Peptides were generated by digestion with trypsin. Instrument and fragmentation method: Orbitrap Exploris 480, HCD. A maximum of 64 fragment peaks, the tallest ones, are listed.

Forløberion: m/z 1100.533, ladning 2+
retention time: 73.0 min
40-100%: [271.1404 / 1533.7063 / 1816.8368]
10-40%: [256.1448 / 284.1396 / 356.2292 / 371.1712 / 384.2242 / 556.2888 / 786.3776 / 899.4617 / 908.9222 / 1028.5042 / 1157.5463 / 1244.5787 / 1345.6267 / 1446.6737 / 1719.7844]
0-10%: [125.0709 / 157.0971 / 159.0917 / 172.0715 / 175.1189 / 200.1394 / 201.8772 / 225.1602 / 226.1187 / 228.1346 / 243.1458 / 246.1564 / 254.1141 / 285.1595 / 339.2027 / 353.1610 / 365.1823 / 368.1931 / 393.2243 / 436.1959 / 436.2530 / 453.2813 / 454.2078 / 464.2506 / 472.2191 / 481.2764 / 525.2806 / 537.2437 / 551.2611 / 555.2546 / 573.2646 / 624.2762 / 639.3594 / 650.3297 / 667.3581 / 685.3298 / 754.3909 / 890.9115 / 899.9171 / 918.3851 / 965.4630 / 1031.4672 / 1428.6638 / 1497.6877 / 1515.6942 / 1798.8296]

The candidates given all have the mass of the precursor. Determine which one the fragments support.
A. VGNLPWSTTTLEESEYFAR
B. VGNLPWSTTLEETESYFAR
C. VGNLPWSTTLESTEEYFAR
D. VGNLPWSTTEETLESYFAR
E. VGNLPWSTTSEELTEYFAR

E, namely VGNLPWSTTSEELTEYFAR. Counting the matched b and y ions gives 19 for A, 18 for B, 19 for C, 18 for D and 23 for E.

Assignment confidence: almost certain, 99%
What each peak is:
175.12 y1
246.16 y2
393.22 y3
556.29 y4
685.33 y5
786.38 y6
899.46 y7
1028.50 y8
1157.55 y9
1244.58 y10
1345.63 y11
1446.67 y12
1533.71 y13
1719.78 y14
1816.84 y15
908.92 y15++
965.46 y16++
157.10 b2
271.14 b3
384.22 b4
481.28 b5
667.36 b6
754.39 b7
1428.66 y12-H2O
1515.69 y13-H2O
1798.83 y15-H2O
899.92 y15-H2O++
254.11 b3-NH3
464.25 b5-NH3
650.33 b6-NH3
243.15 a3
356.23 a4
453.28 a5
639.36 a6
172.07 internal GN
200.14 internal NL-CO
228.13 internal NL
256.14 internal PW-CO
284.14 internal PW
353.16 internal PWS-H2O
371.17 internal PWS
472.22 internal PWST
573.26 internal PWSTT
159.09 imm W